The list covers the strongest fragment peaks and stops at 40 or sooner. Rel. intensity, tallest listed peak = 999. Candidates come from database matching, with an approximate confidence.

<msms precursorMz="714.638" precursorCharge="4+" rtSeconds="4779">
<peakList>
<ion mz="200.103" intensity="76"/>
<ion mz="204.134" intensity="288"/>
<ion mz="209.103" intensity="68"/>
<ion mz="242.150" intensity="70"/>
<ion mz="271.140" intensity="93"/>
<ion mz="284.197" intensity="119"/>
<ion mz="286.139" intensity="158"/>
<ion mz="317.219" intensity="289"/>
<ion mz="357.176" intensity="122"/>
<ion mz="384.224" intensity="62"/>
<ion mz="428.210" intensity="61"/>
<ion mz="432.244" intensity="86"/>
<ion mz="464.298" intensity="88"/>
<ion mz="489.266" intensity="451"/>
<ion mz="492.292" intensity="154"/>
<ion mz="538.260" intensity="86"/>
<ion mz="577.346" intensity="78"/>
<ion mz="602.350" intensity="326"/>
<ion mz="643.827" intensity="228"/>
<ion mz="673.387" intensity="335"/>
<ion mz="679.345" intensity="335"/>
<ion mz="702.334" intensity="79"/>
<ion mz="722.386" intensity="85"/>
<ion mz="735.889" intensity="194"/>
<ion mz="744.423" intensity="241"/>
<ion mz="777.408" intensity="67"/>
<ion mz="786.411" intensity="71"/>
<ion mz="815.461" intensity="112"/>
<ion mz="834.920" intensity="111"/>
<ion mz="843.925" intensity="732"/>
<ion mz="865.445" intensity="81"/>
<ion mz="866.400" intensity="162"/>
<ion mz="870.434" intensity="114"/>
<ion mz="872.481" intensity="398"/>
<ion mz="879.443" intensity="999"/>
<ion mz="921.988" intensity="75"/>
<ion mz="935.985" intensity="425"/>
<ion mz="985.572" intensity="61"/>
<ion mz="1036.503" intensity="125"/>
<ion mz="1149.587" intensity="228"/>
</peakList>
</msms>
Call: GLLAHSDGDVALHALTDALLGAAALGDIGK, 0.99
Mods: none; Molecular formula: C125H207N35O41; Calculated monoisotopic mass: 2854.5189 Da; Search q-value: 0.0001; Source protein: 2-C-methyl-D-erythritol 2,4-cyclodiphosphate synthase (ispF, P62618); Residues: 30-59; Protein's organism: Escherichia coli; Observed mass: 2854.523 Da
Matched peaks:
204.13	y2
317.22	y3
432.24	y4
489.27	y5
602.35	y6
673.39	y7
744.42	y8
815.46	y9
872.48	y10
985.57	y11
284.20	b3
492.29	b5
866.40	b9
1036.50	b11
1149.59	b12
643.83	b13^2
679.35	b14^2
735.89	b15^2
786.41	b16^2
843.93	b17^2
879.44	b18^2
935.99	b19^2
777.41	b16-H2O^2
834.92	b17-H2O^2
870.43	b18-H2O^2
464.30	a5
200.10	int(GAA)
209.10	int(AH)
242.15	int(LGA)
271.14	int(GAAA)
286.14	int(DVA)
357.18	int(ALGD)

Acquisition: The biological source of the sample is Escherichia coli. Digestion was done with trypsin. The fragmentation method was HCD, and the measurements were made on Q Exactive.